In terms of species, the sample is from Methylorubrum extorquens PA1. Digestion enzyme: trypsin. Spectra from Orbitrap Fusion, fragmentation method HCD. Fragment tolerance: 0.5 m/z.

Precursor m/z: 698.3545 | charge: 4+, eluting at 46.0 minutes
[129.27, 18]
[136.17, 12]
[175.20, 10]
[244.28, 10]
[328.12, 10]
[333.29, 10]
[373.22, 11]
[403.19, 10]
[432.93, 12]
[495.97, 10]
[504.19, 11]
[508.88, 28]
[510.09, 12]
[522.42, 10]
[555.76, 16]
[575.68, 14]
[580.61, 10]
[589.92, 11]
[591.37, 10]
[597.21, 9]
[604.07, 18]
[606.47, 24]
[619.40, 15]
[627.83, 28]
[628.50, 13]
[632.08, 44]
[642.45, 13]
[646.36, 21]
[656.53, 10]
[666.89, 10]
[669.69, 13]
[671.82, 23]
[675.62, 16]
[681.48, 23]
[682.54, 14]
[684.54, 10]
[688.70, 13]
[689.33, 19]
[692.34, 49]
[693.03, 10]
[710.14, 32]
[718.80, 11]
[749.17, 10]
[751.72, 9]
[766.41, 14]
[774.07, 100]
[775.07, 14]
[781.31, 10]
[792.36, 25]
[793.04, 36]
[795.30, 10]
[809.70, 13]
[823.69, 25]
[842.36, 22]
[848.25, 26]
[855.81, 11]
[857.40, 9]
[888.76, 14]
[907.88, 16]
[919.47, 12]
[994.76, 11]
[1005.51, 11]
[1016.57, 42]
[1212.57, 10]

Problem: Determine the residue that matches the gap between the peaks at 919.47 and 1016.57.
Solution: A residue mass of 97.05, that of proline (P), matches the observed gap of 97.10.

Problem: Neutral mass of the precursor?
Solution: Using (m/z − 1.00728) × 4, the mass is 2789.389 Da.

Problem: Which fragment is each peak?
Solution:
175.20: y1 +R
403.19: y3 +LD
504.19: y4 +T
646.36: y6 +AA
919.47: y9 +SDA
1016.57: y10 +P
508.88: y10++
632.08: b12++
681.48: b13++ +V
710.14: b14++ +G
774.07: b15++ +Q
823.69: b16++ +V
692.34: b20+++
136.17: Y immonium

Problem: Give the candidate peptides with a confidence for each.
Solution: KAMYAAHPHLAAVGQVEPSDAAATLDR (confidence 99%)

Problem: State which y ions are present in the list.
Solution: y1, y3, y4, y6, y9 and y10.

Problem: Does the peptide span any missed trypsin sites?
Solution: Yes, 1; the enzyme did not cut after K1.

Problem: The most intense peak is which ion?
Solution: m/z 774.07 corresponds to b15++, i.e. the first 15 residues (KAMYAAHPHLAAVGQ), charge 2+.